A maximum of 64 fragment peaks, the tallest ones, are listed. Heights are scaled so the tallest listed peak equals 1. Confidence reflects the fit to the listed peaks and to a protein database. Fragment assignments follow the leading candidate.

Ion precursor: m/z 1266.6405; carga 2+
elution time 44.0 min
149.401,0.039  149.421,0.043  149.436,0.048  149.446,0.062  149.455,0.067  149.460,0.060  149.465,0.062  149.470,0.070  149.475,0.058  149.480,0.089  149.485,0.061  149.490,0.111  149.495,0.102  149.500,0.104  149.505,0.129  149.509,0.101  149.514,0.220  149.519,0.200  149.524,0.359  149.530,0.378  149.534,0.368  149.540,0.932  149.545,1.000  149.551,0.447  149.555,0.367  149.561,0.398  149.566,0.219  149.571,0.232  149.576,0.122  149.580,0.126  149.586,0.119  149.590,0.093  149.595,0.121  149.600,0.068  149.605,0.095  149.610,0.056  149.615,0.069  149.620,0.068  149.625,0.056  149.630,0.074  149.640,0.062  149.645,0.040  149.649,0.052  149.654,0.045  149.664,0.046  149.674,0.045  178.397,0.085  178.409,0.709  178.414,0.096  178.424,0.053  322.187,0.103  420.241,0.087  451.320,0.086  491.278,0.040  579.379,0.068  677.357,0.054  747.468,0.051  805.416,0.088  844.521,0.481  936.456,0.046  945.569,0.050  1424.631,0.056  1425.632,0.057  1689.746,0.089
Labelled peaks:
y6+	844.52
b4+	805.42
b1+	420.24
y1+	451.32
y3+	579.38
b9+ 13C	1425.63
b9+	1424.63
b3+	677.36
y5+	747.47
y7+	945.57
b5+	936.46
b2+	491.28
Top hit: [TMTpro]-DAWQMTEEEYTPPAGAK[TMTpro]
Probability: 0.90
PTMs: a TMTpro tag on the N-terminus and a TMTpro tag on K17
Explained intensity: 12%
Bond coverage: 11 of 16
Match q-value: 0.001
Protein's organism: Homo sapiens
Neutral mass: 2531.266 Da
Stretches of unproven order: T6-E9, P13-A14, G15-A16

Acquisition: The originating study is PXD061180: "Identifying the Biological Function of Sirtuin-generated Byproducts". Species of origin: Homo sapiens. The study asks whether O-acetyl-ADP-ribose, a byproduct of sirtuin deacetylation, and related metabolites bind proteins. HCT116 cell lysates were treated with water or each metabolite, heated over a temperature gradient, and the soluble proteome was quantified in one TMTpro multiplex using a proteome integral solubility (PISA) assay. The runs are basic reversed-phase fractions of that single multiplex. Sample details: strain: HCT116; material: cell lysate; extract: soluble fraction after 48-58 °C heat gradient; multiplexed treatments: water control, O-acetyl-ADP-ribose, ADP-ribose, nicotinamide, NAD, AMP (1 mM each). Proteolytic enzyme: trypsin. Acquisition: HCD on Orbitrap Fusion Lumos.